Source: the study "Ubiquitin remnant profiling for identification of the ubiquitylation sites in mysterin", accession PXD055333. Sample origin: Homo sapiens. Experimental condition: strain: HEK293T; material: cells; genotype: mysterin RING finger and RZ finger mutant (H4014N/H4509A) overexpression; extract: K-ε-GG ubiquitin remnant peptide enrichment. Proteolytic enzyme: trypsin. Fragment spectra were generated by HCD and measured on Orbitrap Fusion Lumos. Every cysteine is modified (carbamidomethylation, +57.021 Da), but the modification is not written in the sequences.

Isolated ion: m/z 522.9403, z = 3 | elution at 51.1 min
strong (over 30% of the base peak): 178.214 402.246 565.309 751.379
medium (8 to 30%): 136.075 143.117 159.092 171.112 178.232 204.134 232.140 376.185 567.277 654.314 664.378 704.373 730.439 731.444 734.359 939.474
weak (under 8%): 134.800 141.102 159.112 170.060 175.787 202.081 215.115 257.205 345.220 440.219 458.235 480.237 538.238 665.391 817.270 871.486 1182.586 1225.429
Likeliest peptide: VASQK(+114.04)GMSVYGLGR
Reliability: 99%
Lower-ranked matches: none
Molecular formula: C66H111N21O21S
Theoretical neutral mass: 1565.7984 Da
Precursor mass error: +0.4 ppm
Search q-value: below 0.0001
Order not shown by the fragments: V1-A2, S3-K5, G6-S8, G11-L12, G13-R14
Fragment assignments: imm(Y) 136.075; a2 143.117; b2 171.112; y2-NH3 215.115; y2 232.140; y4 402.246; int SQK(+114.04) 458.235; y5 565.309; y6 664.378; y9 939.474